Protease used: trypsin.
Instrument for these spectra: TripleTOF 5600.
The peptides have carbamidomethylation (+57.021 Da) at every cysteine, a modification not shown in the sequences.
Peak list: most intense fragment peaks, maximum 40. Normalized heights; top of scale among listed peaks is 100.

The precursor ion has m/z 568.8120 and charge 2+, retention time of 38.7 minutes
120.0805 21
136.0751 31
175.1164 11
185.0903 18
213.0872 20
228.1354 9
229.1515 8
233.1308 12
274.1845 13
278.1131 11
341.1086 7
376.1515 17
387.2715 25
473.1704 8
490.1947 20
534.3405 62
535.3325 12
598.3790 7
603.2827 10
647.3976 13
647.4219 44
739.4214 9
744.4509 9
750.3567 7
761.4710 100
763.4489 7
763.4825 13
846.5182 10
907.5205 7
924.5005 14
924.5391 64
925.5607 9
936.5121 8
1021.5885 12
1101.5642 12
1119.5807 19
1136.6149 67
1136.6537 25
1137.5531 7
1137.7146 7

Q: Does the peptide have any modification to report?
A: The answer is no.

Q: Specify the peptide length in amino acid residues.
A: A total of 9 residues.

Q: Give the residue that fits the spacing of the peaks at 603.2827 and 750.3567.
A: The distance between the peaks is 147.0740, which fits the residue mass of phenylalanine (F), 147.0684.

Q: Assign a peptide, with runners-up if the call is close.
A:
- DPYNLFLVR 99%

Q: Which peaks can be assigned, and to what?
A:
Imm-F 120.0805
Imm-Y 136.0751
y1 175.1164
a2 185.0903
b2 213.0872
internal-NL 228.1354
y2 274.1845
internal-YN 278.1131
b3 376.1515
y3 387.2715
b4-NH3 473.1704
b4 490.1947
y4 534.3405
b5 603.2827
y5 647.4219
y6-NH3 744.4509
b6 750.3567
y6 761.4710
y7-NH3 907.5205
y7 924.5391
y8 1021.5885
parent 1136.6149